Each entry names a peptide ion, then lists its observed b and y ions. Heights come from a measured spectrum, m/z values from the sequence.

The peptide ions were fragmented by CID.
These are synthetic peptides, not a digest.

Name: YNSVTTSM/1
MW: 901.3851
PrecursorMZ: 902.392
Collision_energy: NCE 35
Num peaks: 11
278.114 18 b2
338.138 7 y3
365.146 16 b3
439.186 66 y4
464.214 36 b4
538.254 23 y5
565.262 57 b5
625.286 45 y6
666.309 95 b6
739.329 5 y7
753.341 100 b7

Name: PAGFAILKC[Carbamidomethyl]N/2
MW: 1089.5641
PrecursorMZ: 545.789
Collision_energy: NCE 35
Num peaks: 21
169.097 16 b2
226.119 21 b3
293.091 43 y2
359.699 3 y6²⁺
373.187 45 b4
421.186 66 y3
433.234 11 y7²⁺
444.224 70 b5
461.744 8 y8²⁺
479.763 57 b9²⁺
497.263 16 y9²⁺
534.270 100 y4
557.308 55 b6
647.354 76 y5
670.392 47 b7
718.392 96 y6
798.487 36 b8
865.460 18 y7
922.482 61 y8
958.518 23 b9
993.519 17 y9

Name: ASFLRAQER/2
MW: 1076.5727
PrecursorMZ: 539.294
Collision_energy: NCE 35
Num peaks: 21
159.076 2 b2
175.119 48 y1
252.132 2 y4²⁺
288.169 20 b5²⁺
304.162 7 y2
306.145 7 b3
330.183 6 y5²⁺
386.725 6 y6²⁺
387.716 1 b7²⁺
419.229 4 b4
432.220 11 y3
452.238 18 b8²⁺
460.259 6 y7²⁺
503.257 45 y4
503.775 14 y8²⁺
575.330 15 b5
646.367 5 b6
659.358 2 y5
772.442 2 y6
774.426 14 b7
903.468 100 b8

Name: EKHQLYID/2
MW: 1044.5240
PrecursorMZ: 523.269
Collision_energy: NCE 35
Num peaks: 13
247.129 35 y2
258.145 4 b2
394.701 2 y6²⁺
395.204 6 b3
400.208 6 b6²⁺
410.192 33 y3
456.751 100 b7²⁺
458.748 22 y7²⁺
636.346 27 b5
651.335 8 y5
788.394 22 y6
799.410 35 b6
912.494 12 b7

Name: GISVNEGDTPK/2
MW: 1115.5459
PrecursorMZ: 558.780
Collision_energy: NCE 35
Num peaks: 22
171.113 9 b2
244.166 18 y2
258.145 11 b3
259.134 1 y5²⁺
345.213 18 y3
357.213 7 b4
380.677 4 y7²⁺
430.211 4 y8²⁺
460.240 5 y4
471.256 5 b5
473.727 74 y9²⁺
517.262 27 y5
530.269 8 y10²⁺
600.299 5 b6
646.304 17 y6
657.320 2 b7
760.347 100 y7
772.347 17 b8
859.416 21 y8
873.395 15 b9
946.448 92 y9
970.448 2 b10

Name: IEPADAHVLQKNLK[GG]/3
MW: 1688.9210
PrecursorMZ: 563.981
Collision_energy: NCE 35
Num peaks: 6
243.134 9 b2
244.645 1 y3²⁺
526.251 1 b5
582.846 2 y9²⁺
715.394 1 b13²⁺
724.404 100 y12²⁺

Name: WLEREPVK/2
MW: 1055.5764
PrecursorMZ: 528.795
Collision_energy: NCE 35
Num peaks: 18
246.181 2 y2
293.161 2 b4²⁺
300.171 13 b2
343.234 39 y3
357.682 1 b5²⁺
379.214 2 y6²⁺
406.208 8 b6²⁺
429.213 9 b3
435.756 4 y7²⁺
455.743 4 b7²⁺
472.277 3 y4
585.314 6 b4
628.378 28 y5
714.357 63 b5
757.420 56 y6
811.410 5 b6
870.504 13 y7
910.478 100 b7

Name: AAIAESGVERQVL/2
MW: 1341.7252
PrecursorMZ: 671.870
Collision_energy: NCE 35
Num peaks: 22
231.170 2 y2
256.166 1 b3
327.203 1 b4
359.229 2 y3
456.245 3 b5
492.759 4 b10²⁺
515.330 5 y4
543.277 7 b6
544.291 2 y10²⁺
556.788 70 b11²⁺
600.299 3 b7
606.323 100 b12²⁺
644.373 6 y5
699.367 4 b8
743.441 2 y6
800.462 5 y7
828.410 4 b9
887.495 6 y8
984.511 10 b10
1016.537 3 y9
1087.574 2 y10
1112.569 16 b11

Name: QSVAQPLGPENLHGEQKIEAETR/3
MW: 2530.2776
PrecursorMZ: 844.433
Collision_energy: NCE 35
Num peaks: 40
276.167 5 y2
315.166 2 b3
386.203 5 b4
405.209 1 y3
476.246 4 y4
487.767 1 y8²⁺
514.262 5 b5
552.288 2 y9²⁺
580.799 3 y10²⁺
605.289 5 y5
611.315 3 b6
649.328 11 y11²⁺
686.354 1 b13²⁺
705.870 2 y12²⁺
714.865 3 b14²⁺
718.373 4 y6
724.399 5 b7
762.892 7 y13²⁺
779.386 3 b15²⁺
781.420 15 b8
827.413 53 y14²⁺
875.940 2 y15²⁺
904.450 16 y16²⁺
907.463 2 b17²⁺
960.992 1 y17²⁺
964.005 2 b18²⁺
974.527 3 y8
1007.516 1 b10
1009.519 100 y18²⁺
1028.526 4 b19²⁺
1073.548 3 y19²⁺
1103.569 2 y9
1109.067 4 y20²⁺
1121.559 12 b11
1128.566 3 b21²⁺
1158.601 4 y21²⁺
1160.591 6 y10
1179.090 2 b22²⁺
1202.117 3 y22²⁺
1524.776 3 y13

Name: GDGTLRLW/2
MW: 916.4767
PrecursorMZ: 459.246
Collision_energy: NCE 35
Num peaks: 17
173.056 9 b2
205.097 50 y1
230.077 3 b3
300.659 1 b6²⁺
318.181 27 y2
331.125 18 b4
344.711 2 y5²⁺
357.201 2 b7²⁺
373.221 23 y6²⁺
430.735 5 y7²⁺
444.209 16 b5
474.282 48 y3
587.366 100 y4
600.310 21 b6
688.414 10 y5
713.394 66 b7
745.436 27 y6

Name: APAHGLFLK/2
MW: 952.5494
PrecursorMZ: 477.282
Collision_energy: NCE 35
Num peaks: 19
147.113 4 y1
169.097 7 b2
240.134 4 b3
260.197 4 y2
357.719 22 y6²⁺
377.193 9 b4
393.237 29 y7²⁺
404.229 2 b8²⁺
407.265 5 y3
434.215 4 b5
441.763 100 y8²⁺
520.349 2 y4
547.299 5 b6
577.371 28 y5
694.367 8 b7
714.430 24 y6
785.467 26 y7
807.451 22 b8
882.520 2 y8

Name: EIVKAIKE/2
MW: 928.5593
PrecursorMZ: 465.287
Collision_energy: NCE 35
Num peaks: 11
148.060 33 y1
243.134 33 b2
276.155 67 y2
344.224 33 y6²⁺
389.239 17 y3
391.760 50 b7²⁺
400.766 83 y7²⁺
588.372 67 y5
654.419 50 b6
687.440 100 y6
782.513 33 b7

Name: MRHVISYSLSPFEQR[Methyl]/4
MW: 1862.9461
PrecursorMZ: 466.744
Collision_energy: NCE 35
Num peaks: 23
189.135 2 y1
317.193 4 y2
319.184 2 b5²⁺
345.682 100 y5²⁺
389.198 14 y6²⁺
392.206 27 b10³⁺
425.208 5 b3
444.231 1 b7²⁺
445.740 2 y7²⁺
446.236 13 y3
473.580 2 b12³⁺
487.747 4 b8²⁺
516.594 3 b13³⁺
524.276 3 b4
544.289 19 b9²⁺
559.280 1 b14³⁺
570.788 2 y9²⁺
587.805 80 b10²⁺
593.304 8 y4
636.332 2 b11²⁺
637.360 1 b5
690.357 13 y5
709.866 2 b12²⁺